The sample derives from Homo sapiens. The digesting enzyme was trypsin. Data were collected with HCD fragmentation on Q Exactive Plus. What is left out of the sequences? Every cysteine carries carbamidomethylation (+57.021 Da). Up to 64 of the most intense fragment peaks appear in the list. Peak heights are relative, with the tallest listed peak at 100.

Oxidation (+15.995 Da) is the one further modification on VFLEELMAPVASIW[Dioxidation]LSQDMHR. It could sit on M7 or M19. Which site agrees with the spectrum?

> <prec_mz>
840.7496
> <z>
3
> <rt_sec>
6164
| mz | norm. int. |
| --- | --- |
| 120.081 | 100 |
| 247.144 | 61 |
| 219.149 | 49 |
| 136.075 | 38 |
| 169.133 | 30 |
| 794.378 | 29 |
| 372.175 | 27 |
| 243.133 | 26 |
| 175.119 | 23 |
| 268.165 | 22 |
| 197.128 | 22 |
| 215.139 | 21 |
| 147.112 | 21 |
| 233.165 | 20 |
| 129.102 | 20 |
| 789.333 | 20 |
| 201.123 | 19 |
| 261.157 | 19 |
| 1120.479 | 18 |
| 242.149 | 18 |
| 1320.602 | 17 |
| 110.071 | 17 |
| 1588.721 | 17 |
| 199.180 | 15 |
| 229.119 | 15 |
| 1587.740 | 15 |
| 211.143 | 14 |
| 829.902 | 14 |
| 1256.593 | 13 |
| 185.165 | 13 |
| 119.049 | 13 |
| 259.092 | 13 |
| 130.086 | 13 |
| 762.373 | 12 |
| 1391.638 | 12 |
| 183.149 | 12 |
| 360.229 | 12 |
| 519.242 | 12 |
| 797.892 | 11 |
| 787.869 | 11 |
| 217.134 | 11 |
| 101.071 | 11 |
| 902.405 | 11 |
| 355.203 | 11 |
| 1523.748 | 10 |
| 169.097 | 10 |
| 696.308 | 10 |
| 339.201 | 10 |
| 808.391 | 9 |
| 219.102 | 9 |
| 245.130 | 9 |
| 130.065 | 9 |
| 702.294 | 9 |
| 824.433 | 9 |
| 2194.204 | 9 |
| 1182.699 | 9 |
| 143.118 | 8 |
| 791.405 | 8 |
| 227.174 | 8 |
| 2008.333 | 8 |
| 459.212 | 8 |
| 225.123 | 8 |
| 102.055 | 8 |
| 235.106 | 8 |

The site is M19, and the peptide is written VFLEELMAPVASIW[Dioxidation]LSQDM[Oxidation]HR. Fits M19, not M7: y6 at 789.333, y13^2 at 794.378 and y8 at 1120.479.

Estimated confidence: 90%
Fragment matches:
120.081: F immonium
247.144: b2
219.149: a2
794.378: y13^2
372.175: internal LEE
175.119: y1
268.165: internal APV
789.333: y6
1120.479: y8
1320.602: y10
110.071: H immonium
1587.740: y13
829.902: y14^2
1256.593: y10-CH4SO
1391.638: y11
360.229: b3
519.242: internal FLEE
101.071: Q immonium
902.405: y7
339.201: internal APVA
702.294: y5
459.212: y3
102.055: E immonium